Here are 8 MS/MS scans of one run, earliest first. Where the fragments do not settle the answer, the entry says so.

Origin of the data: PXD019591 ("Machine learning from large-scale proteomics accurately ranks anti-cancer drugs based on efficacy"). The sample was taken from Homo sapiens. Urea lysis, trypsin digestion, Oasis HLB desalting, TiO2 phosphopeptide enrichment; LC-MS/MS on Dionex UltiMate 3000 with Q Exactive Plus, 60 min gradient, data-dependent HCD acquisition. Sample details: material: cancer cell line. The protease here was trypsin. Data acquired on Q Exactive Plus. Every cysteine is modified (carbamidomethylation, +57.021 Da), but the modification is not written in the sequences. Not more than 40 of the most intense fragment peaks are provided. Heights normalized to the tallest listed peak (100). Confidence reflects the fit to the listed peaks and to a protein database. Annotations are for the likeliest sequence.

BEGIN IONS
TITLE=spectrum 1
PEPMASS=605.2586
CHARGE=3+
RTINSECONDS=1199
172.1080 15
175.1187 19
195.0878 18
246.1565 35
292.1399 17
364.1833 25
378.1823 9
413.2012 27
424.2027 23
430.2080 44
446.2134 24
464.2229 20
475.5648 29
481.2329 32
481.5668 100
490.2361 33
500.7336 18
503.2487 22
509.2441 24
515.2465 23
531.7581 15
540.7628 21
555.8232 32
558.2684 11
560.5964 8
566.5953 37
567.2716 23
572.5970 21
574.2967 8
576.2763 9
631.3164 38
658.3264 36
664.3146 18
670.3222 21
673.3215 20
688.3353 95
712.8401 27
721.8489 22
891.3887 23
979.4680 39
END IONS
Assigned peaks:
175.1187,y1
246.1565,y2
891.3887,b10
503.2487,y5-H3PO4
574.2967,y6-H3PO4
631.3164,y7-H3PO4
688.3353,y8-H3PO4
413.2012,y9-H3PO4 2+
979.4680,y11-H3PO4
490.2361,y11-H3PO4 2+
540.7628,y12-H3PO4 2+
576.2763,y13-H3PO4 2+
673.3215,y15-H3PO4 2+
721.8489,y16-H3PO4 2+
572.5970,precursor-H3PO4 3+
195.0878,int. GH
292.1399,int. PGH
464.2229,int. PGHAT
Match: GDTPGHATPGHGGATSS[Phospho]AR
Posterior probability: 50%
Other possibilities: GDTPGHATPGHGGATS[Phospho]SAR [30%]; GDTPGHATPGHGGAT[Phospho]SSAR [15%]
Protein's organism: Homo sapiens; Precursor neutral mass: 1812.754 Da

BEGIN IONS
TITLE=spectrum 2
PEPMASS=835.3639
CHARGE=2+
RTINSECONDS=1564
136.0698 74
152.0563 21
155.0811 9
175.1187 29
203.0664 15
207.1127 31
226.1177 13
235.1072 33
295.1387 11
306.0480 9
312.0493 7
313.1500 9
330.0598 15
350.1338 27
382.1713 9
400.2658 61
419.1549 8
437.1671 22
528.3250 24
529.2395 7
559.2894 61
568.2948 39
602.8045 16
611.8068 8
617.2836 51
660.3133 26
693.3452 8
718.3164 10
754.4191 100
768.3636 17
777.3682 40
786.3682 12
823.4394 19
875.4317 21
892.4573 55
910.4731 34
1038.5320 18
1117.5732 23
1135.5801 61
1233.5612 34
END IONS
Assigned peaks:
175.1187,y1
400.2658,y3
528.3250,y4
754.4191,y6
1233.5612,y11
617.2836,y11 2+
718.3164,y13 2+
235.1072,b2
350.1338,b3
437.1671,b4
823.4394,y7-H3PO4
910.4731,y8-H3PO4
1038.5320,y10-H3PO4
1135.5801,y11-H3PO4
568.2948,y11-H3PO4 2+
611.8068,y12-H3PO4 2+
419.1549,b4-H2O
207.1127,a2
786.3682,precursor-H3PO4 2+
155.0811,int. PG
203.0664,int. DS
226.1177,int. QP
313.1500,int. SPGA
Match: YADSPGASS[Phospho]PEQPKR
Posterior probability: 98%
Other possibilities: none in contention
Protein's organism: Homo sapiens; Precursor neutral mass: 1668.713 Da

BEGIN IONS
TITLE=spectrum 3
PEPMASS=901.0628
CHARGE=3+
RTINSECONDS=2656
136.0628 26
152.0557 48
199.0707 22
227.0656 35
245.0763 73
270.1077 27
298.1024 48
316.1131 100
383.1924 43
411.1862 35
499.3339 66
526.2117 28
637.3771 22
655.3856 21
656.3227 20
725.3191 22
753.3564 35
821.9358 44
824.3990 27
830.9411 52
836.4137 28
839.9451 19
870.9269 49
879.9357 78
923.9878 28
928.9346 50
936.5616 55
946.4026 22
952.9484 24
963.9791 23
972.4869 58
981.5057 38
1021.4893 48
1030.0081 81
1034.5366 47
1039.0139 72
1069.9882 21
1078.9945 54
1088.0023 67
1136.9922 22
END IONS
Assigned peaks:
499.3339,y4
753.3564,y6
824.3990,y7
1034.5366,y9
1136.9922,y21 2+
245.0763,b2
316.1131,b3
655.3856,y6-H3PO4
936.5616,y9-H3PO4
836.4137,y16-H3PO4 2+
879.9357,y17-H3PO4 2+
1088.0023,y21-H3PO4 2+
227.0656,b2-H2O
298.1024,b3-H2O
411.1862,b4-H2O
526.2117,b5-H2O
Match: EDALDDSVSSSSVHAS[Phospho]PLASS[Phospho]PVRK
Posterior probability: 80%
Other possibilities: EDALDDSVSSSSVHAS[Phospho]PLAS[Phospho]SPVRK [5%]
Precursor neutral mass: 2700.167 Da

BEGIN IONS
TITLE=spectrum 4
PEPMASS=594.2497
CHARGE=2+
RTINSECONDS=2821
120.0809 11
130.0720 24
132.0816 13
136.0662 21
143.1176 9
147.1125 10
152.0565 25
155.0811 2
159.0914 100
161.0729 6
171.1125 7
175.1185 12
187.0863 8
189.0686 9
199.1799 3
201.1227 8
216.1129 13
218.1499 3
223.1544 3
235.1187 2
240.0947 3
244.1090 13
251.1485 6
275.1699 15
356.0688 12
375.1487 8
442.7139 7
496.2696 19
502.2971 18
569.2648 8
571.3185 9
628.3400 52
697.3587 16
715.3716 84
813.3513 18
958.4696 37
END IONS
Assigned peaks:
147.1125,y1
218.1499,y2
275.1699,y3
502.2971,y6
813.3513,y9
189.0686,b2
375.1487,b3
201.1227,y2-NH3
571.3185,y7-H3PO4
628.3400,y8-H3PO4
715.3716,y9-H3PO4
958.4696,y11-H3PO4
161.0729,a2
143.1176,int. GL-CO
171.1125,int. GL
216.1129,int. GW-CO
244.1090,int. GW
159.0914,W immonium
Match: MGWSGS[Phospho]GGLGAK
Posterior probability: 98%
Other possibilities: none in contention
Protein's organism: Homo sapiens; Precursor neutral mass: 1186.485 Da

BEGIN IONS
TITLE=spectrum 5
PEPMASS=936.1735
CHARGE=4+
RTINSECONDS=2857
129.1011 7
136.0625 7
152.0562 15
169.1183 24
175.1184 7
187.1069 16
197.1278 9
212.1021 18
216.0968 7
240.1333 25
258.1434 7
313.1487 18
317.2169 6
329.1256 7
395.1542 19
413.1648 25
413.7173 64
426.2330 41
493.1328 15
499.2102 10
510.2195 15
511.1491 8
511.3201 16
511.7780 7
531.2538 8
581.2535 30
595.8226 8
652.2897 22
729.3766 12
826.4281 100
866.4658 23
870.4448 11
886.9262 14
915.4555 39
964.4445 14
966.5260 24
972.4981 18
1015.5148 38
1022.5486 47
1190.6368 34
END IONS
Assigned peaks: none
Match: not identified
Precursor neutral mass: 3740.665 Da

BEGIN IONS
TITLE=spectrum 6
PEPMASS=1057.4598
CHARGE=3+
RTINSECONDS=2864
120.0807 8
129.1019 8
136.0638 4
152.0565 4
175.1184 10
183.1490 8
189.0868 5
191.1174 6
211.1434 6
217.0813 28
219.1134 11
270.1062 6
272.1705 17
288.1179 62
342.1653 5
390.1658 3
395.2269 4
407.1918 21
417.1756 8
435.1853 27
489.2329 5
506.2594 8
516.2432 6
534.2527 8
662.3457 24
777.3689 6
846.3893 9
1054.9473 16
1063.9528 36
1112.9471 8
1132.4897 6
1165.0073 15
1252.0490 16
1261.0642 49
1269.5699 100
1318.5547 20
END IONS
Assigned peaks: none
Match: no peptide assigned
Precursor neutral mass: 3169.358 Da

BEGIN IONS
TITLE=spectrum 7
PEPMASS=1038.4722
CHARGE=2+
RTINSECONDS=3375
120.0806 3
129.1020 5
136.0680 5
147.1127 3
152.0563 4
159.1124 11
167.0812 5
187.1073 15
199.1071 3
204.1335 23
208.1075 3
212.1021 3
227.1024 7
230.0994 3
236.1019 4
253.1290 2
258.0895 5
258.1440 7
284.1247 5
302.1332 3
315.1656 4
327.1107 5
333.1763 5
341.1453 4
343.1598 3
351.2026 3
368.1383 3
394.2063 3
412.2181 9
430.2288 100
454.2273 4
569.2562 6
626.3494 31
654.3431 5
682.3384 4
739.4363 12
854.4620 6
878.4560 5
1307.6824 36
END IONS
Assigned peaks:
147.1127,y1
204.1335,y2
333.1763,y3
430.2288,y4
129.1020,y1-H2O
187.1073,y2-NH3
315.1656,y3-H2O
412.2181,y4-H2O
199.1071,int. PE-CO
227.1024,int. PE
284.1247,int. PEG
120.0806,F immonium
Match: KVCVM[Oxidation]TKIFY[Phospho]LS[Phospho]PEGK
Posterior probability: 35%
Other possibilities: KVCVM[Oxidation]T[Phospho]KIFYLS[Phospho]PEGK [30%]
Precursor neutral mass: 2074.930 Da

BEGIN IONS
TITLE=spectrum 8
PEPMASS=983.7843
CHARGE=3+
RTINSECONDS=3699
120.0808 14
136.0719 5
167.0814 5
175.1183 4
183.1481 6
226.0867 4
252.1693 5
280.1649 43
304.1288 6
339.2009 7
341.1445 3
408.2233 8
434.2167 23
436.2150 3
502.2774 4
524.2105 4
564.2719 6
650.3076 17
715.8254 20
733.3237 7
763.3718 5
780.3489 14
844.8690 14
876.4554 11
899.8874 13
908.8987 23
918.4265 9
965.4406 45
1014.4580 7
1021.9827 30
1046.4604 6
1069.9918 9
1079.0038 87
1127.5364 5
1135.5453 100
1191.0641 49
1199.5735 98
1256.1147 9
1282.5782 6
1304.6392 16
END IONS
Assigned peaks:
175.1183,y1
434.2167,y3
733.3237,y6
1046.4604,y9
650.3076,y11 2+
715.8254,y12 2+
780.3489,y13 2+
844.8690,y14 2+
908.8987,y15 2+
965.4406,y16 2+
1021.9827,y17 2+
1079.0038,y18 2+
1135.5453,y19 2+
1199.5735,y20 2+
1256.1147,y21 2+
1304.6392,y22 2+
1282.5782,y11-NH3
899.8874,y15-H2O 2+
1069.9918,y18-H2O 2+
1191.0641,y20-NH3 2+
341.1445,b4-H3PO4
339.2009,int. PLQ
Match: SSS[Phospho]PLQLNLLQEEMPRPSESPDQMR
Posterior probability: 65%
Other possibilities: SS[Phospho]SPLQLNLLQEEMPRPSESPDQMR [25%]; S[Phospho]SSPLQLNLLQEEMPRPSESPDQMR [10%]
Protein's organism: Homo sapiens; Precursor neutral mass: 2948.331 Da